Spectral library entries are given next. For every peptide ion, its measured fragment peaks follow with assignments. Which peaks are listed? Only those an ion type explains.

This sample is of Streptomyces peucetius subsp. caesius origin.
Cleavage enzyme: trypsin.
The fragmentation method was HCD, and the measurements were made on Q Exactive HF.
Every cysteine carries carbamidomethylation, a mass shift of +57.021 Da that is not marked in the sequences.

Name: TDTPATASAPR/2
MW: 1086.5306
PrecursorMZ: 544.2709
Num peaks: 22
112.087 9 R-NH3 immonium
158.092 11 y1-NH3
175.119 56 y1
189.087 22 a2
217.082 88 b2
252.134 22 int. TPA-H2O
255.146 12 y2-NH3
270.145 10 int. TPA
272.170 9 y2
318.128 16 b3
343.207 11 y3
376.705 22 y8-H2O++
385.712 38 y8++
427.230 26 y9-H2O++
430.242 30 y4
436.236 14 y9++
484.742 6 y10-H2O++
501.277 36 y5
602.327 75 y6
673.359 38 y7
770.417 100 y8
871.462 10 y9
Confidence: 90%

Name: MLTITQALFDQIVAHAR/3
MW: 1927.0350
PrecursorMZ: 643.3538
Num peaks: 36
175.119 12 y1
185.127 4 int. AL
187.145 40 int. LT-CO
197.129 12 int. LT-H2O
200.104 6 int. QA
212.104 5 int. TQ-H2O
215.139 21 int. LT
217.137 100 a2
230.114 20 int. TQ
244.094 4 int. DQ
245.132 28 b2
246.157 11 y2
283.138 5 int. TQA-H2O
301.151 26 int. TQA
313.187 4 int. QAL
316.184 5 int. TIT
325.188 6 y6-NH3++
328.169 21 b3-H2O
346.179 12 b3
383.215 20 y3
414.235 7 int. ITQA
454.252 31 y4
528.791 4 y9++
553.322 42 y5
666.402 16 y6
676.364 9 y12-NH3++
735.390 6 y13++
777.429 6 y7-NH3
794.462 23 y7
909.489 33 y8
1056.559 51 y9
1169.638 25 y10
1240.676 15 y11
1241.679 16 y11 isotope
1351.702 6 y12-NH3
1469.764 5 y13
Confidence: 99%

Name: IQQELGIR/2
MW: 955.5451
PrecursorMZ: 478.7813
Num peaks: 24
84.045 6 E-H2O immonium
86.097 100 L/I immonium
101.071 5 Q immonium
102.055 2 E immonium
112.087 2 R-NH3 immonium
158.093 4 y1-NH3
175.119 19 y1
214.155 2 a2
225.124 8 b2-NH3
242.150 12 b2
288.204 2 y2
328.199 2 y3-NH3
345.224 15 y3
349.200 3 y6-H2O++
413.233 16 y7-H2O++
458.310 10 y4
469.772 2 p-H2O++
470.270 6 p-NH3++
569.339 2 y5-H2O
587.354 11 y5
698.387 6 y6-NH3
715.411 29 y6
826.446 5 y7-NH3
843.465 4 y7
Confidence: 99%